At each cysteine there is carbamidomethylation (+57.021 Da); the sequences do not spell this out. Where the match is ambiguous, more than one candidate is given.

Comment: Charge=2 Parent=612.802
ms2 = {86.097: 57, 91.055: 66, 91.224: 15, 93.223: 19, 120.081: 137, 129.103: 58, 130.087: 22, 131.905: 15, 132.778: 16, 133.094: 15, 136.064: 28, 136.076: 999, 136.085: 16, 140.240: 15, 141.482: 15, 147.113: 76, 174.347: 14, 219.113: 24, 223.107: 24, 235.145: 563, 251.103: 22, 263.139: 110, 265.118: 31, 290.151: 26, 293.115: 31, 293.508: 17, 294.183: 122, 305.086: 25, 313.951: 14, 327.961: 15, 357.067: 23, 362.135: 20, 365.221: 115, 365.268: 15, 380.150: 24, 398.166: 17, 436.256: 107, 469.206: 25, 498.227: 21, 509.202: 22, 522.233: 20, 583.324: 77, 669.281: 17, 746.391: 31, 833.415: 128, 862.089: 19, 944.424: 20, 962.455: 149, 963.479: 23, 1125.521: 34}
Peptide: VYESYFAAFK
Conf.: 99%
Could also be: none close
Chemical formula: C61H81N11O16 | Matched intensity: 83% | Organism: Sordaria macrospora | Neutral mass: 1223.589 Da | Order taken from the database: none
Assignments:
- Imm-Y, 136.076
- a2, 235.145
- y8, 962.455
- Imm-F, 120.081
- y7, 833.415
- y2, 294.183
- y3, 365.221
- b2, 263.139
- y4, 436.256
- y5, 583.324
- y1, 147.113
- y1-H2O, 129.103
- y9, 1125.521
- int. YE-CO, 265.118
- y6, 746.391
- int. YE, 293.115
- int. FAA, 290.151
- int. SYFA, 469.206
- int. FA, 219.113
- int. SY-CO, 223.107
- int. SY, 251.103
- y1-NH3, 130.087

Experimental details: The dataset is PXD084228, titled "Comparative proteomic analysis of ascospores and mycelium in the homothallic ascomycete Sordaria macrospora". The sample comes from Sordaria macrospora. The protein sample was treated with trypsin for digestion. MS/MS on Q Exactive HF, fragmentation by HCD.